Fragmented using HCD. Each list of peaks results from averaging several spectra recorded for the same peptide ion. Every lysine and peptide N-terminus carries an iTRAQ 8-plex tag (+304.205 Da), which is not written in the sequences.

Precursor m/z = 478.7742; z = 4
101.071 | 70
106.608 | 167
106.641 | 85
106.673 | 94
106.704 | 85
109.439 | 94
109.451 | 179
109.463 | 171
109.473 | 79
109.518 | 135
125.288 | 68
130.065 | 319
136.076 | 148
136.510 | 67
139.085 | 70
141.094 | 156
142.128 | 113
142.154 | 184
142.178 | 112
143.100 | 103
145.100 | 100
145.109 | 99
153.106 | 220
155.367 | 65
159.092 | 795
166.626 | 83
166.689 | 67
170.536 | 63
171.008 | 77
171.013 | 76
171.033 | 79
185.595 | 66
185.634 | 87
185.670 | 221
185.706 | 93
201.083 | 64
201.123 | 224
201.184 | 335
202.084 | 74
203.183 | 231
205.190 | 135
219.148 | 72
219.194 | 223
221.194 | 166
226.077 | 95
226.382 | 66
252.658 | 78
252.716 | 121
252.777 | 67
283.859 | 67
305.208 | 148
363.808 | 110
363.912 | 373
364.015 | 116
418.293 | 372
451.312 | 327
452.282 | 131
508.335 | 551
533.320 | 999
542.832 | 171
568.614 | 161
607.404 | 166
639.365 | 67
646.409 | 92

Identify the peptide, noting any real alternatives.
IDISGQNSWVGK
Estimated probability: 0.99

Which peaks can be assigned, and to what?
101.071 (Q immonium), 159.092 (W immonium), 305.208 (cleaved tag), 418.293 (b1), 451.312 (y1), 508.335 (y2), 533.320 (b2), 607.404 (y3), 646.409 (b3)

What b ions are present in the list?
b1, b2 and b3.

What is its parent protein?
Triosephosphate isomerase, chloroplastic (TIM, Q9SKP6), residues 119 to 130.

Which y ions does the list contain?
y1, y2 and y3.